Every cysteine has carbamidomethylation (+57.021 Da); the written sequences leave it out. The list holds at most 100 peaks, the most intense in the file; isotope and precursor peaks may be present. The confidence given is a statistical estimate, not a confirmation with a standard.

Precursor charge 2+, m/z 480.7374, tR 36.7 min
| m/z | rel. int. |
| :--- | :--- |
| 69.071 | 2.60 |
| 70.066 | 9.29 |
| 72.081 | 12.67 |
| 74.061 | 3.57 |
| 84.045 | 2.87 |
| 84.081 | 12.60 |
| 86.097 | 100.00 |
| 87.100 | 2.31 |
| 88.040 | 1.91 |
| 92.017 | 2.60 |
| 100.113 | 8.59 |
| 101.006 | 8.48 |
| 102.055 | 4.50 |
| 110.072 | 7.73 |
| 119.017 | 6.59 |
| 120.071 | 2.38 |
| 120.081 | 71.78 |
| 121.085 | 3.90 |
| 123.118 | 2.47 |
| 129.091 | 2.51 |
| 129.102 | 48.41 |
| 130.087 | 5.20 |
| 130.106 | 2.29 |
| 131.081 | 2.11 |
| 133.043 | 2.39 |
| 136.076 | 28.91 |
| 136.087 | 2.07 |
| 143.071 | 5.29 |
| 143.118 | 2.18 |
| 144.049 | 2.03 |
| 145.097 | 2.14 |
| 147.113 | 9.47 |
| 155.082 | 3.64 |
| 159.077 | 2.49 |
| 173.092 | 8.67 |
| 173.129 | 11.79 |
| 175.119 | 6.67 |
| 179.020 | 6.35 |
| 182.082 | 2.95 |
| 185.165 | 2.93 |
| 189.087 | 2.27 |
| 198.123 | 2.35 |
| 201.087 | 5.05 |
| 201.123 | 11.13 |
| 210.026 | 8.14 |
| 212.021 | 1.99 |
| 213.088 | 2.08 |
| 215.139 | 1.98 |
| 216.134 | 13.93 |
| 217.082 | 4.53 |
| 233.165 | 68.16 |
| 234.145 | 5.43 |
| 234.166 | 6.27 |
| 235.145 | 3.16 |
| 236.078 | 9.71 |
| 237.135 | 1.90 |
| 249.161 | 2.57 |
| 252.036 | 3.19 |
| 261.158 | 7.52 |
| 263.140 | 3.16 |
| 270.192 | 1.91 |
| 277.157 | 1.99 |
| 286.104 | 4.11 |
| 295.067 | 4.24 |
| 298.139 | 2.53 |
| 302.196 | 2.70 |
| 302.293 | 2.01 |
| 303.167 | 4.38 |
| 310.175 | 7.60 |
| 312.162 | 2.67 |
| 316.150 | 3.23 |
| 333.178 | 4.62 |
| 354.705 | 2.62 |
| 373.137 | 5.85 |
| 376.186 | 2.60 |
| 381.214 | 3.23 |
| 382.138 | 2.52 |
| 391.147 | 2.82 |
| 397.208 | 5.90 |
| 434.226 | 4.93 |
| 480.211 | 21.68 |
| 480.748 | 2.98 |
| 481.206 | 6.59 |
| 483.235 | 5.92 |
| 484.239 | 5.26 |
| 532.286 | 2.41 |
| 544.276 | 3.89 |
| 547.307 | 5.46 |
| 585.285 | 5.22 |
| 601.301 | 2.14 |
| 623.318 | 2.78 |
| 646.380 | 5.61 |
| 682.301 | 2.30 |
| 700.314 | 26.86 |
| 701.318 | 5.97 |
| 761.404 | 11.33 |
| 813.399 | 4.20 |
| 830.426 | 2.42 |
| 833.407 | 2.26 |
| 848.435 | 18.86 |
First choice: FIDTSSKY
Match confidence: toss-up
Alternatives: none
Assignments:
ion	m/z
imm(T)	74.06
imm(K-17)	84.08
imm(L/I)	86.10
imm(L/I)+i	87.10
imm(D)	88.04
imm(F)	120.08
imm(F)+i	121.09
imm(Y)	136.08
y1	182.08
int. TS	189.09
int. SK-18	198.12
int. SK	216.13
int. DT	217.08
a2	233.17
a2+i	234.17
b2	261.16
int. SSK	303.17
y2	310.18
b3	376.19
int. DTSS	391.15
y3	397.21
y5	585.29
y6-18	682.30
y6	700.31
y6+i	701.32
y7	813.40

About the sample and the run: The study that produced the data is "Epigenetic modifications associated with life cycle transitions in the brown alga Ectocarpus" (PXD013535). The biological source of the sample is Ectocarpus siliculosus. The protein sample was treated with trypsin for digestion. The peptide ions were fragmented by HCD; the mass spectrometer was Q Exactive HF-X.